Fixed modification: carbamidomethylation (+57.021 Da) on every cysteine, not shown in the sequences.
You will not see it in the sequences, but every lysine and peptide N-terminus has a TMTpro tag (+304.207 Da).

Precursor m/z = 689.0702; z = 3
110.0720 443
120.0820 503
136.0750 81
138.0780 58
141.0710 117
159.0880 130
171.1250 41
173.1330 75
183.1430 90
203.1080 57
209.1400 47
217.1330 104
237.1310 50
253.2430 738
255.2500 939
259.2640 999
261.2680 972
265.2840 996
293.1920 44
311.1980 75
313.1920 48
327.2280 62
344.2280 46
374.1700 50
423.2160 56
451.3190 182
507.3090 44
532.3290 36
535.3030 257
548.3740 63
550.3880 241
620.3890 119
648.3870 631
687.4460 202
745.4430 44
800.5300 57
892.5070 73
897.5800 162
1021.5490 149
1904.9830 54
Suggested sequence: TEIPFEFPLHVK (near certain)
Theoretical neutral mass: 2064.1905 Da | Backbone bonds with an ion: 10 of 11 | Observed mass: 2064.189 Da | Stretches of unproven order: T1-E2
Labelled peaks: 110.0720 Imm-H, 120.0820 Imm-F, 344.2280 y3 2+, 374.1700 PFE internal, 451.3190 y1, 507.3090 a2, 535.3030 b2, 550.3880 y2, 620.3890 a3, 648.3870 b3, 687.4460 y3, 745.4430 b4, 800.5300 y4, 892.5070 b5, 897.5800 y5, 1021.5490 b6

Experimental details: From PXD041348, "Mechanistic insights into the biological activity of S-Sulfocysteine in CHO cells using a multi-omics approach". Species of origin: Cricetulus griseus. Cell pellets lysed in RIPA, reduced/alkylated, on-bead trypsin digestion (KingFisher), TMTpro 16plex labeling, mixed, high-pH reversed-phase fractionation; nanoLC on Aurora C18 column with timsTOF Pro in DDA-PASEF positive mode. Sample conditions: run type: fraction series; strain: CHO-K1 GS; material: cells; extract: tryptic peptides, high pH reversed-phase fraction; fraction: fraction 3. For digestion, trypsin was used. Source instrument: timsTOF Pro.